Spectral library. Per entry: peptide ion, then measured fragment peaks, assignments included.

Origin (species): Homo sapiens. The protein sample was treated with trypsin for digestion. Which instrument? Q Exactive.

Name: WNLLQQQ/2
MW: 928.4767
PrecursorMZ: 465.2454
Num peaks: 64
101.071 32 imm Q
102.054 8
110.072 5
120.081 20
129.073 23
130.053 73
132.081 8
136.076 14
146.090 5
147.077 64 y1
157.099 3
159.092 47 imm W
166.086 12
170.062 10
175.116 4
187.092 4
195.077 6
197.129 4
199.164 8
200.139 5
201.106 4
212.103 3
213.089 5
214.102 14
215.141 4
223.077 10
225.109 3
227.165 7
228.136 10
239.110 8
240.098 28
241.084 44
242.138 12
257.122 46 y2-H2O
258.103 25
273.136 3 a2
275.135 8 y2
284.103 38 b2-NH3
301.130 100 b2
324.130 8
341.215 9
351.139 6
352.133 31
355.235 4 int LLQ
359.037 3
360.029 5
361.027 20
368.156 6
369.163 22
380.162 7
385.181 11 y3-H2O
397.187 13 b3-NH3
412.161 5
414.214 62 b3
429.187 3
431.088 6
482.273 11
499.302 5 a4
510.271 10 b4-NH3
527.300 12 b4
529.358 3
542.275 3
638.330 4 b5-NH3
655.357 4 b5
Reliability: 0.95

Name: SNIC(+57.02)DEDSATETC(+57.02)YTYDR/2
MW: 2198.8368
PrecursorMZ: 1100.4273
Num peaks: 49
100.175 6
105.025 6
126.055 8
129.103 8
132.288 6
133.044 10 imm C(cam)
136.076 7 imm Y
155.081 10
157.057 9
158.015 6
167.118 6
168.066 9
175.120 33 y1
185.057 8 b2-NH3
186.077 7
202.083 100 b2
204.087 12
224.892 7
274.123 10 int IC(+57.02)
276.065 17 int C(+57.02)D
287.172 7 a3
290.144 11 y2
315.166 33 b3
401.756 8
405.109 14 int C(+57.02)DE
446.332 9
453.211 26 y3
520.131 14 int C(+57.02)DED
554.258 23 y4
717.318 20 y5
719.247 8
877.352 25 y6
919.444 44
926.477 11
946.220 8
978.404 45 y7
984.476 9
1007.512 34
1107.433 41 y8
1121.466 62
1208.487 79 y9
1279.518 47 y10
1366.563 57 y11
1481.564 47 y12
1609.653 30
1674.086 9
1724.624 18
1751.270 10
1885.658 27 y15
Reliability: 0.99